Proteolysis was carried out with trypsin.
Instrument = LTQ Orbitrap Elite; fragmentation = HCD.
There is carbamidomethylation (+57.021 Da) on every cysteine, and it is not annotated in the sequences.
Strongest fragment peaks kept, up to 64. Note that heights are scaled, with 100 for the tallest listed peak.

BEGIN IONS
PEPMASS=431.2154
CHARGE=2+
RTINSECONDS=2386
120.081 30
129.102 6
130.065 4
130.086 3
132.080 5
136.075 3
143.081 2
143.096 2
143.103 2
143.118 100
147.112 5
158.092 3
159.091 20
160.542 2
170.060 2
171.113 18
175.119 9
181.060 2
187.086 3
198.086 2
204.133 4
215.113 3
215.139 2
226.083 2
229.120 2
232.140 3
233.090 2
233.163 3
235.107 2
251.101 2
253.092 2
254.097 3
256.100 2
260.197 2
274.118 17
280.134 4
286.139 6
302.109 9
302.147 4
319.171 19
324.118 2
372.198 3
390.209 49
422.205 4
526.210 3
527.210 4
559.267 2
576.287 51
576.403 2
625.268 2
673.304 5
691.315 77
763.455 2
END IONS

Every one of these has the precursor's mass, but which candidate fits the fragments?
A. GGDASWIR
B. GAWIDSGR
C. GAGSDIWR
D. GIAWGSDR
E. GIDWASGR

Candidate E: GIDWASGR.

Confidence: 99%
Annotated peaks: 143.118 is a2; 158.092 is y1-NH3; 159.091 is immonium W; 171.113 is b2; 175.119 is y1; 215.113 is y2-NH3; 229.120 is int. ID; 232.140 is y2; 280.134 is y5-NH3²⁺; 286.139 is b3; 302.147 is y3-NH3; 319.171 is y3; 372.198 is y4-H2O; 390.209 is y4; 422.205 is parent-H2O²⁺; 559.267 is y5-NH3; 576.287 is y5; 673.304 is y6-H2O; 691.315 is y6